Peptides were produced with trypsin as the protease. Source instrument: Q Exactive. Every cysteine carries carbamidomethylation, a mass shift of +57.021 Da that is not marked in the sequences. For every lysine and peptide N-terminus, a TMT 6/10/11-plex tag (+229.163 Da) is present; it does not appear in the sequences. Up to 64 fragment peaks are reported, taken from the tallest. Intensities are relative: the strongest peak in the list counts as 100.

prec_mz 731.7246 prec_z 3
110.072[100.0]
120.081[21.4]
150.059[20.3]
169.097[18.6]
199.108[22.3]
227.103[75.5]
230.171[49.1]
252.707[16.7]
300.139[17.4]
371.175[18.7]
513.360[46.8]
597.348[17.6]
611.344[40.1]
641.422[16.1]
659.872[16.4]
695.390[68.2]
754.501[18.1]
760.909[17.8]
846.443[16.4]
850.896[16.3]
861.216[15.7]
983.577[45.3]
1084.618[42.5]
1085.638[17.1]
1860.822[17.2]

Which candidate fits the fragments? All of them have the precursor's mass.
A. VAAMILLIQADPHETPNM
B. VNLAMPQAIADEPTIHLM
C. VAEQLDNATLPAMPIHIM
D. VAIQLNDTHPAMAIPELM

Option D.

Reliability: secure
Annotation: 110.072 -> Imm-H | 150.059 -> y1 | 169.097 -> int PA | 199.108 -> int PE-CO | 227.103 -> int PE | 230.171 -> tag ion | 300.139 -> int PAM | 371.175 -> int PAMA | 513.360 -> b3 | 611.344 -> b9++ | 641.422 -> b4 | 659.872 -> b10++ | 695.390 -> b11++ | 754.501 -> b5 | 760.909 -> b12++ | 983.577 -> b7 | 1084.618 -> b8